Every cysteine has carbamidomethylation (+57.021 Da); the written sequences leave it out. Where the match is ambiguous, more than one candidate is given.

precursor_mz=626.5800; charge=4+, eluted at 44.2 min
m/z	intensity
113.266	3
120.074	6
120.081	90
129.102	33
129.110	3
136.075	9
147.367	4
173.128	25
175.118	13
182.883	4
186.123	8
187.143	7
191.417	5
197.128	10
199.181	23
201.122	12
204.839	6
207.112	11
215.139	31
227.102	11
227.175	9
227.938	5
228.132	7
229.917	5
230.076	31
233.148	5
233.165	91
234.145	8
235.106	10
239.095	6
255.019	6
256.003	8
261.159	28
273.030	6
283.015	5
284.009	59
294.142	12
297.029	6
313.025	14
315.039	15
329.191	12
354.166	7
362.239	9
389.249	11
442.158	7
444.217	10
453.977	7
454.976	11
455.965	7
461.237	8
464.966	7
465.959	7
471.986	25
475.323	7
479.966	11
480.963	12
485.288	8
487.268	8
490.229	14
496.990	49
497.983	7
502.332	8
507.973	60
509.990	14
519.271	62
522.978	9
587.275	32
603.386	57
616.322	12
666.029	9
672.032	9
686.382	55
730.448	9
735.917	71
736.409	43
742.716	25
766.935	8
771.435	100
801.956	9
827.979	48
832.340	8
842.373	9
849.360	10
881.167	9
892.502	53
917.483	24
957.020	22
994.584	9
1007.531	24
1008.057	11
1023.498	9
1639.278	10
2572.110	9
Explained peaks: 234.15 = y2 +SK; 362.24 = y3 +K; 475.32 = y4 +L; 603.39 = y6 +GA; 686.38 = y13^2+; 735.92 = y14^2+ +V; 771.44 = y15^2+ +A; 827.98 = y16^2+ +L; 892.50 = y17^2+ +E; 957.02 = y18^2+ +E; 672.03 = y19^3+ +T; 261.16 = b2 +FL; 490.23 = b4 +ND; 849.36 = b7 +TEE; 129.10 = y1-H2O; 832.34 = b7-NH3; 233.17 = a2; 173.13 = TV-CO internal; 201.12 = TV internal; 227.10 = PE internal; 228.13 = LN internal; 230.08 = ND internal; 120.08 = imm F
What it could be: {"FLNDTEELAVARPEDTVGALKSK": "99%"}
Precursor mass error: -2.3 ppm
Bond coverage: 12 of 22
Protein match: Transmembrane and ubiquitin-like domain-containing protein 2 (TMUB2, Q71RG4)
Protein positions: 180-202
Residues the ladder does not order: F1-L2, N3-D4, A11-V17, G18-A19, S22-K23

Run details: Sample origin: Homo sapiens. The peptides result from digestion with trypsin. Peptide fragmentation: HCD.